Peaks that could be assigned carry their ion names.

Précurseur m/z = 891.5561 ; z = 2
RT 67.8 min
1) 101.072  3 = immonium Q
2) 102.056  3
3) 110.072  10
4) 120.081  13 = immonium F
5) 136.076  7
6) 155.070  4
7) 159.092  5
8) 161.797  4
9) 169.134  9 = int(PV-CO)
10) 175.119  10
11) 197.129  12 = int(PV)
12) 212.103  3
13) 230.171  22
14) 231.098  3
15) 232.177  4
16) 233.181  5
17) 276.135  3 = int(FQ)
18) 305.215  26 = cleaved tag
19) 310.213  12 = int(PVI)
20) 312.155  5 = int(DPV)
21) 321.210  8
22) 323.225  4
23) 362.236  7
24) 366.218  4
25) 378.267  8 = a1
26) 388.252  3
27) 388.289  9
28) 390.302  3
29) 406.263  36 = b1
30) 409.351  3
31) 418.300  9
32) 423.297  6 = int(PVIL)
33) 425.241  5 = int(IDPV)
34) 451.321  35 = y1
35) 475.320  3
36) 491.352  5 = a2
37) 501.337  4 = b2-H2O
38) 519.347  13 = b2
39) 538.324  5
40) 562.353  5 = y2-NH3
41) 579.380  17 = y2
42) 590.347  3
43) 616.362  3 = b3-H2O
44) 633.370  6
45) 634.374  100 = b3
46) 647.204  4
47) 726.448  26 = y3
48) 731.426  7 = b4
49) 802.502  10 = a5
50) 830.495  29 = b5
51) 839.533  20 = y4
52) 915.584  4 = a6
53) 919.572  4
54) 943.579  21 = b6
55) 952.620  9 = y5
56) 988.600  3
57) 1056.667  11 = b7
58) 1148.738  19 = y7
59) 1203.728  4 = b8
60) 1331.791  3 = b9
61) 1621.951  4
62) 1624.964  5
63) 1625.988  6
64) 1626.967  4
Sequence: (+304.21)-TIDPVILFQK(+304.21)
Confidence in the match: confident
Modified residues: a TMTpro tag on the N-terminus and a TMTpro tag on K10
Chemical formula: C72[13C]14H142N14[15N]4O21
Theoretical neutral mass: 1781.0948 Da
Mass error: +1.6 ppm
Bond coverage: 9 of 9
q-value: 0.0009
Protein match: Microtubule-associated protein 1B (MAP1B, P46821)
Taxon: Homo sapiens
Measured neutral mass: 1781.098 Da
Stretches of unproven order: none

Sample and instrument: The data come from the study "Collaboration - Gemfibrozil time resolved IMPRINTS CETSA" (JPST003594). The sample derives from Homo sapiens. Experimental condition: strain: PC3; fraction: 18. Protein cleavage by trypsin. Instrument and fragmentation method: Q Exactive, HCD.